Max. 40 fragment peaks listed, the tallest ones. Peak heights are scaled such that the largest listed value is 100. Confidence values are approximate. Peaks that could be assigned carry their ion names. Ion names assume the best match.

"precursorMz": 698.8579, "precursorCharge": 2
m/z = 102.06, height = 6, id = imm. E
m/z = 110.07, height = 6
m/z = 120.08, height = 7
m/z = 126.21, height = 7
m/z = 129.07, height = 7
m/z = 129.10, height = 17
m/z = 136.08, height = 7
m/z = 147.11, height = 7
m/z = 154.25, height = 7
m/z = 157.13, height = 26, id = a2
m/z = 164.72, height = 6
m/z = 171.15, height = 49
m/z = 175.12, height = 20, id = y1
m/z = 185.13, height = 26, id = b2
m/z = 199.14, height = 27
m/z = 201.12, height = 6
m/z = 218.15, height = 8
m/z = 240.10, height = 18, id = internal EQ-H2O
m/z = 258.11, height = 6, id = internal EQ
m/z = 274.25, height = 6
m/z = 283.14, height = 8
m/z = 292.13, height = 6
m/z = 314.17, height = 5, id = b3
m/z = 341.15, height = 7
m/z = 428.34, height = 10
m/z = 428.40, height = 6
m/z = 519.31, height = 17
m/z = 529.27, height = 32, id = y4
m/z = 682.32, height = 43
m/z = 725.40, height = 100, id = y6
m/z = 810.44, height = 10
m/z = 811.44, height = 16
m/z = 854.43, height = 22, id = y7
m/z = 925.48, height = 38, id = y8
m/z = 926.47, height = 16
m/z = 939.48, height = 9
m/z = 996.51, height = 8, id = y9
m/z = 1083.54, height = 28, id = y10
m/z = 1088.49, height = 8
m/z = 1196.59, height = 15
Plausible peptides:
1. ALESAAEPVPEQR (firm, 99%)
Chemical formula: C59H97N17O22
Error: +1.3 ppm
Matched intensity: 50%
Backbone bonds with an ion: 8 of 12
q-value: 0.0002
Protein match: Esterase CG5412 (CG5412, Q9VDL1)
Organism: Drosophila melanogaster

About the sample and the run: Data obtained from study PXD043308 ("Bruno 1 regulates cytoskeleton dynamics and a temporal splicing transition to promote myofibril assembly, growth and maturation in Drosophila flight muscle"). The biological material was derived from Drosophila melanogaster. Recorded for this sample: material: flight muscle. Protein cleavage by trypsin. Mass spectrometer Q Exactive HF, fragmentation HCD.